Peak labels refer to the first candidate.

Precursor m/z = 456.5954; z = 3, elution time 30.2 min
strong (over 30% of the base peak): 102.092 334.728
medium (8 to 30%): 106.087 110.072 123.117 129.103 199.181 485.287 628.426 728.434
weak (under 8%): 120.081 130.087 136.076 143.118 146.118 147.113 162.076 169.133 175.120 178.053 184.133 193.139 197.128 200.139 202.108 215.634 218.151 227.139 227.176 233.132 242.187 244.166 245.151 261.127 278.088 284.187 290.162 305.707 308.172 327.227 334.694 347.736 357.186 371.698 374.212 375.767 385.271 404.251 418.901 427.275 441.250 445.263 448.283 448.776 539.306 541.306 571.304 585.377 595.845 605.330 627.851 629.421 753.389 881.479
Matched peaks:
147.11 → y1+
218.15 → y2+
404.25 → y4+
541.31 → y5+
753.39 → y7+
881.48 → y8+
441.25 → y8++
571.30 → y10++
627.85 → y11++
418.90 → y11+++
227.18 → b2+
374.21 → b3+
129.10 → y1-H2O+
130.09 → y1-NH3+
200.14 → y2-H2O+
539.31 → y10-CH4SO++
199.18 → a2+
110.07 → H immonium
Sequence: LLM[Oxidation]IKPDHSVAK
Reliability: 90%
Alternatives: none found
Chemical formula: C61H106N16O17S
Theoretical neutral mass: 1366.7643 Da
Precursor mass error: +0.1 ppm
Matched intensity: 21%
Bonds covered: 9 of 11
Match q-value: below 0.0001
Protein: Imm downregulated 15 (Esi_0008_0225, D7G761)
Measured neutral mass: 1366.764 Da
Order not fixed by the main ion series: P6-D7, S9-V10

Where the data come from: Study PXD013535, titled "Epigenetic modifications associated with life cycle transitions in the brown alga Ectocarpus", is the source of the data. Sample source (organism): Ectocarpus siliculosus. Experimental condition: strain: Ec32; material: histones from isolated nuclei; extract: acid-extracted histones, SDS-PAGE gel band, protease digest. The proteins were cleaved with trypsin. Mass spectrometer: Q Exactive HF-X. Fragmentation method: HCD.